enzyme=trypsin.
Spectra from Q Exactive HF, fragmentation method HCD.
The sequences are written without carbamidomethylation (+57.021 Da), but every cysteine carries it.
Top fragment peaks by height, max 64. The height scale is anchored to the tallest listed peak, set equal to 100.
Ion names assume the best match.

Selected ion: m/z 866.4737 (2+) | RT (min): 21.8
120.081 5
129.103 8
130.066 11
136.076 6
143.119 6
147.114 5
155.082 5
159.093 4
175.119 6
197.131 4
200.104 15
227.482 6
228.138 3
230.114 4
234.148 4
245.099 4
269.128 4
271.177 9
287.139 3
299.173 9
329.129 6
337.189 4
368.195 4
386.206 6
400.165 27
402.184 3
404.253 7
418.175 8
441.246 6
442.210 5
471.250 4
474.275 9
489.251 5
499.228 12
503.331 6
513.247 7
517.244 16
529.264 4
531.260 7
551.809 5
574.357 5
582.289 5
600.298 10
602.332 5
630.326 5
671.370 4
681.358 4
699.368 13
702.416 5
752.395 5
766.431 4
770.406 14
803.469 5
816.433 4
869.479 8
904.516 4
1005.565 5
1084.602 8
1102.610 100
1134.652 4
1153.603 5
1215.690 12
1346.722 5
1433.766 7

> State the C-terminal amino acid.
K, that is, lysine.

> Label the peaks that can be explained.
147.11 y1 +K
234.15 y2 +S
404.25 y4 +AV
574.36 y6 +AV
702.42 y8 +GA
803.47 y9 +T
904.52 y10 +T
1005.57 y11 +T
1102.61 y12 +P
551.81 y12^2+
1215.69 y13 +I
1346.72 y14 +M
1433.77 y15 +S
200.10 b3 +AGA
299.17 b4 +V
386.21 b5 +S
517.24 b6 +M
630.33 b7 +I
129.10 y1-H2O
1084.60 y12-H2O
368.20 b5-H2O
499.23 b6-H2O
271.18 a4
489.25 a6
602.33 a7
230.11 internal TGA
529.26 internal PTTTGA

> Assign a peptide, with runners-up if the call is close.
AGAVSMIPTTTGAAVAVSK - high